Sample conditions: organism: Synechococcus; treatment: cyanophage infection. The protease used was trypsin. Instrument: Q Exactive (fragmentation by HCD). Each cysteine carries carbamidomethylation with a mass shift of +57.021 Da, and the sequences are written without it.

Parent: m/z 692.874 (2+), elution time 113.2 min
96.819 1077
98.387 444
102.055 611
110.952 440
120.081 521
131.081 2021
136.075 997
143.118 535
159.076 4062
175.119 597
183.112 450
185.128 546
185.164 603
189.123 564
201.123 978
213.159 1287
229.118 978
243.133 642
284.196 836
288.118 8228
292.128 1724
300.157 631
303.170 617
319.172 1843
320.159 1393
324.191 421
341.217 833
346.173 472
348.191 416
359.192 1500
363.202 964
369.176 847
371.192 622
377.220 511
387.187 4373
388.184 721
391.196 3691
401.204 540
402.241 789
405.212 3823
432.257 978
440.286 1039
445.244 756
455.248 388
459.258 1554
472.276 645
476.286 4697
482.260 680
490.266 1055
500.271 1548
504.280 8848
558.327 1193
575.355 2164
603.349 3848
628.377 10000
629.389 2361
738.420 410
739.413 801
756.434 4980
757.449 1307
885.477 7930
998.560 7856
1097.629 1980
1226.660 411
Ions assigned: Imm-E 102.06 | a2 131.08 | b2 159.08 | y1 175.12 | int. VL-CO 185.16 | int. EV-CO 201.12 | int. VL 213.16 | int. EV 229.12 | int. LE 243.13 | b3 288.12 | int. AEV 300.16 | y3 319.17 | a4 359.19 | b4-H2O 369.18 | int. LEQ 371.19 | b4 387.19 | y4 432.26 | a5 472.28 | b5-H2O 482.26 | b5 500.27 | y6 628.38 | y7-H2O 738.42 | y7-NH3 739.41 | y7 756.43 | y8 885.48 | y9 998.56 | y10 1097.63 | y11 1226.66
Best hit: SAEVLEQPVLGSR
ID confidence: 99%
Explained intensity: 56% | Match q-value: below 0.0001 | Order taken from the database: S1-A2, P8-V9, G11-S12